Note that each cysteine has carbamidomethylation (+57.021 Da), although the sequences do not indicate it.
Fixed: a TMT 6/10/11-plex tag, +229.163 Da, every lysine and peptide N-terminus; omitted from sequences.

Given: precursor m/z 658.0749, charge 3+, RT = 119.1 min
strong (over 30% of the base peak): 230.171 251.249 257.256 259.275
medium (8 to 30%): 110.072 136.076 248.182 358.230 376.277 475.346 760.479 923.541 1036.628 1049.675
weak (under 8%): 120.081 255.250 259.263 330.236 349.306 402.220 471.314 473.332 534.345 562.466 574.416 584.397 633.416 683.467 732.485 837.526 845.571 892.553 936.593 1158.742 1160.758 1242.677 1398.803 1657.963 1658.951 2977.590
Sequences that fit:
* SKYVLYGEVVK (0.99)
Mods: only the fixed ones
Molecular formula: C85[13C]12H157N16[15N]3O23
Calculated mass: 1971.2013 Da
Cleavages seen: 7 of 10
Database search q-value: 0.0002
Protein: Uncharacterized protein (MGAL_10B002767, A0A8B6EA18)
Location: 44-54
Residues the ladder does not order: S1-Y3, G7-E8
Ions assigned: 230.171 = tag ion, 376.277 = y1, 760.479 = y5, 475.346 = y2, 923.541 = y6, 136.076 = immonium Y, 1036.628 = y7, 1049.675 = b5, 837.526 = b3, 1398.803 = b8, 936.593 = b4, 574.416 = y3

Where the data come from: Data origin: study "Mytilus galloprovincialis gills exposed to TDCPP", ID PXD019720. The specimen is from Mytilus galloprovincialis. Sample conditions: run type: fraction series; material: gills; mixed conditions: control, solvent control (acetone) and TDCPP 10 µg/L at 7 and 28 days; extract: high pH reversed-phase peptide fraction; fraction: fraction 7. Digestion: trypsin. Measurements were performed with LTQ Orbitrap Elite as the instrument.